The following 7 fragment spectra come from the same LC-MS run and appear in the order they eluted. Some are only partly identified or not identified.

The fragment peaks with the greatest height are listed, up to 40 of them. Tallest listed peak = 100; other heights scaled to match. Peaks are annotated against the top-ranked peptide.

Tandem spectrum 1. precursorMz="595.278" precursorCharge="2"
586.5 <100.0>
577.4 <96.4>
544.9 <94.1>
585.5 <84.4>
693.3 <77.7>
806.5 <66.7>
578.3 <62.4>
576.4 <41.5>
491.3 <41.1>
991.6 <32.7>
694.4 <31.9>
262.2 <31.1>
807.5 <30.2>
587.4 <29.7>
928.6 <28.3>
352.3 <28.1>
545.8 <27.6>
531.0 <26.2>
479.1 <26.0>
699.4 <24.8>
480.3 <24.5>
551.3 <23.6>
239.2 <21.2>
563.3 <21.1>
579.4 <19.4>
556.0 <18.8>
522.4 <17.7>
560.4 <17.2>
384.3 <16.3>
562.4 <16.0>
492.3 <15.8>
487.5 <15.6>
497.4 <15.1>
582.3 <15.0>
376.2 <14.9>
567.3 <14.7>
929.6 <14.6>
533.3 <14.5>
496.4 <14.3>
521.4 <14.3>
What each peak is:
ion	m/z
y2 +SR	262.2
y3 +N	376.2
y4 +N(deam)	491.3
y6 +SD	693.3
y7 +L	806.5
y9 +GQ	991.6
y9++	496.4
y10++ +P	544.9
b4	384.3
b5 +L	497.4
b7 +SD	699.4
b9 +N(deam)N	928.6
b6-NH3	567.3
precursor-H2O++	586.5
y4 iso1	492.3
y6 iso1	694.4
y7 iso1	807.5
b9 iso1	929.6
Possible identities:
* TPGQLSDN(deam)NSR, probability 0.65
* TPGQLSDNN(deam)SR, probability 0.35
The doubt is over which residue is modified.

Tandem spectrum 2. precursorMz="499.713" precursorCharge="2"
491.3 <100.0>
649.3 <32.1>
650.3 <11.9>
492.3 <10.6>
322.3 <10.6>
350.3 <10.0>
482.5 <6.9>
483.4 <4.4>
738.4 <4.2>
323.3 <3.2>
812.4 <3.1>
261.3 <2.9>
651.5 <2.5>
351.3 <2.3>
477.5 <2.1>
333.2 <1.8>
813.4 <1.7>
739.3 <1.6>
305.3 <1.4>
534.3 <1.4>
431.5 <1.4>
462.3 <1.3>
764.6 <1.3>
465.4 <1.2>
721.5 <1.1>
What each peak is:
ion	m/z
y2 +NK	261.3
y6	649.3
y7 +Y	812.4
b2 +WY	350.3
b6	738.4
a2	322.3
b2 iso1	351.3
y6 iso1	650.3
b6 iso1	739.3
y7 iso1	813.4
Possible identities:
* WYN(deam)GTDNK, probability 0.99

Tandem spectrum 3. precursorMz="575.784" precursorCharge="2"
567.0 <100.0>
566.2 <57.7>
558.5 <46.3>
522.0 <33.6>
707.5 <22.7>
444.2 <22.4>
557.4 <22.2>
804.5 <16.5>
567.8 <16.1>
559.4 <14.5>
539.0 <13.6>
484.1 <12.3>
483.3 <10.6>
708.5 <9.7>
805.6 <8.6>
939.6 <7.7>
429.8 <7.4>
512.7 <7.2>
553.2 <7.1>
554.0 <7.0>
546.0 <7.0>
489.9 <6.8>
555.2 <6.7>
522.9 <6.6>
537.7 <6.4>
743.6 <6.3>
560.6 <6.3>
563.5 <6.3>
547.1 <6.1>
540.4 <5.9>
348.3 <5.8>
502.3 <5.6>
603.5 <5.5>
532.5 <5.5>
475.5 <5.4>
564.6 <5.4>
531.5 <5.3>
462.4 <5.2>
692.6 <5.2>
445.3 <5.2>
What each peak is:
ion	m/z
y6	707.5
b4	444.2
y7-H2O	804.5
b5-H2O	483.3
b5-NH3	484.1
precursor-H2O++	567.0
b4 iso1	445.3
y6 iso1	708.5
y7-H2O iso1	805.6
Possible identities:
* GRDN(deam)GQFLSR, probability 0.25
* something unlisted, probability 0.75

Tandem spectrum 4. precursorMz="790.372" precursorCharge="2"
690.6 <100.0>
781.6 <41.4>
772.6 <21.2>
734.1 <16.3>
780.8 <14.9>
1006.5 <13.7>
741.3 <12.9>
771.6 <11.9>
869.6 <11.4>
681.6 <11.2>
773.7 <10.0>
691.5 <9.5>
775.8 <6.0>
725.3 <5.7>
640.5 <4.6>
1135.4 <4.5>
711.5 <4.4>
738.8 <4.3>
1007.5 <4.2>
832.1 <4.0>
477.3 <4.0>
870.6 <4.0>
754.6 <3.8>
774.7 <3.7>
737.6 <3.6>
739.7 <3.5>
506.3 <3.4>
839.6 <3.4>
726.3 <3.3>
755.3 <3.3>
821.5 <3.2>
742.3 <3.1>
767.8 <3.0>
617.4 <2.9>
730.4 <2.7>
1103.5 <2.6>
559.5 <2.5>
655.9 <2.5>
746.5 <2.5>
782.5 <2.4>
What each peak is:
ion	m/z
y3 +C(pam)QR	477.3
y4 +Y	640.5
y5 +T	741.3
y6 +Q	869.6
y7 +H	1006.5
y8 +E	1135.4
y10++ +PF	690.6
y11++ +S	734.1
b6	711.5
b7 +Q	839.6
b9 +TY	1103.5
y10-H2O++	681.6
b7-H2O	821.5
precursor-H2O++	781.6
y5 iso1	742.3
y6 iso1	870.6
y7 iso1	1007.5
Possible identities:
* ISPFEHQTYC(pam)QR, probability 0.70
* something unlisted, probability 0.30

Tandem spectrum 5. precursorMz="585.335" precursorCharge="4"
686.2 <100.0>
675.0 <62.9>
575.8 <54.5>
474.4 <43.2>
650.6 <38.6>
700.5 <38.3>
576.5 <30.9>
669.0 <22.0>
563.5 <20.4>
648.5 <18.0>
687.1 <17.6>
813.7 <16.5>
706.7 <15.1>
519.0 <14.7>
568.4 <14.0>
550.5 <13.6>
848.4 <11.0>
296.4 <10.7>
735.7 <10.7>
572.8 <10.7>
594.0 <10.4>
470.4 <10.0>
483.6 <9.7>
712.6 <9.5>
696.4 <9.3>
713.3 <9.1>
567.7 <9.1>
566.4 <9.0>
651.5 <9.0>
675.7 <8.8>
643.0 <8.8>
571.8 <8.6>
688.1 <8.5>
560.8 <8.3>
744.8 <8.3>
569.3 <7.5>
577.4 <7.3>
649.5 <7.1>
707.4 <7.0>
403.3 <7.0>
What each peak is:
ion	m/z
y6	648.5
y10++	550.5
y11++ +S	594.0
y12++ +I	650.6
y13++ +A	686.2
y20+++	675.0
y21+++ +I	712.6
b11++	519.0
b12++ +I	575.8
b15++ +SNH	744.8
b12-H2O++	566.4
y14++ or b15-H2O++	735.7
y8 or b9-H2O	848.4
y6 iso1	649.5
Possible identities:
* VTIPPPSSSVAISNHVTPPPIPK picked at isotope +3, probability 0.85
* something unlisted, probability 0.15

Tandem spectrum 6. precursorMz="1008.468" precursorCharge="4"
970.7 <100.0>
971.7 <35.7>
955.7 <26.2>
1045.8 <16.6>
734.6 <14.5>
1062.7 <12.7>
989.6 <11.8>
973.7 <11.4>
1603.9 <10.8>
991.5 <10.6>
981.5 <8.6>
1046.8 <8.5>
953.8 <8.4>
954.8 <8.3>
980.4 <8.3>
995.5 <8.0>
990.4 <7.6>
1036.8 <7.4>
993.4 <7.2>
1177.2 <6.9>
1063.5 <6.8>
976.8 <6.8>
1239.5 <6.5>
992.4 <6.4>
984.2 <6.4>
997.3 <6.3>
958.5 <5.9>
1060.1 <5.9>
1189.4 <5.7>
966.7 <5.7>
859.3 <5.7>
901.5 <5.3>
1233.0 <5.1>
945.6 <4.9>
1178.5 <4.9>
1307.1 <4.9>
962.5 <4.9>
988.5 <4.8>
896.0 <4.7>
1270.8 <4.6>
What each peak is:
ion	m/z
y11++	734.6
y17++	1062.7
y20++ +LDI	1233.0
b11	1178.5
b18++	953.8
b20++ +LA	1045.8
b9-H2O	988.5
b9-NH3	989.6
b9-NH3 iso1	990.4
Possible identities:
* DNLHQIDAVDGPAAFLDILAPPYDPEDGRDC(cam)HYYR picked at isotope +2, probability 0.55
* something unlisted, probability 0.45

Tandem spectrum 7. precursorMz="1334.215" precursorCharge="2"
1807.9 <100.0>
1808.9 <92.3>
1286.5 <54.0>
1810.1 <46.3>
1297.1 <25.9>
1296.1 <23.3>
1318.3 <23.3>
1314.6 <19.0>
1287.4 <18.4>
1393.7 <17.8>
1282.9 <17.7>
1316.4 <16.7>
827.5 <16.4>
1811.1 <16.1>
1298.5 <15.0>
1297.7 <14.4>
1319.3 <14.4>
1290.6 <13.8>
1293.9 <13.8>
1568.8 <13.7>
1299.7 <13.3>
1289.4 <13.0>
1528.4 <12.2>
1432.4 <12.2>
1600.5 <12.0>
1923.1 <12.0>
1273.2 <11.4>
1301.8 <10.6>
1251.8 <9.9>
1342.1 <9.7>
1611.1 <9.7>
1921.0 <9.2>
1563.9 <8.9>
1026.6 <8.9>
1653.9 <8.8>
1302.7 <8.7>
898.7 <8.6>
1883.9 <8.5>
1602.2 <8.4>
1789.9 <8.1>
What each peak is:
ion	m/z
y7	827.5
y8 +A	898.7
y10 +GA	1026.6
y13 +TSS	1301.8
y15 +YV	1563.9
y17 +PF	1807.9
y18 +I	1921.0
y17-H2O	1789.9
y13 iso1	1302.7
y17 iso1	1808.9
Possible identities:
* GIFVQSLIPFYVTSSGAAPASFLHR picked at isotope +2, probability 0.90

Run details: The sample derives from Mus musculus. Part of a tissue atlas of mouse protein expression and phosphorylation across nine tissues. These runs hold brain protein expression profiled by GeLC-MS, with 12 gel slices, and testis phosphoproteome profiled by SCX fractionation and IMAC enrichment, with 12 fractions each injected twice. Sample details: run type: fraction series; material: brain; extract: whole proteome, in-gel tryptic digest; fraction: 9. The enzyme used for digestion was trypsin. Instrument: LTQ Orbitrap (fragmentation by CID). Low-resolution MS/MS; allow 0.5 m/z on fragment masses.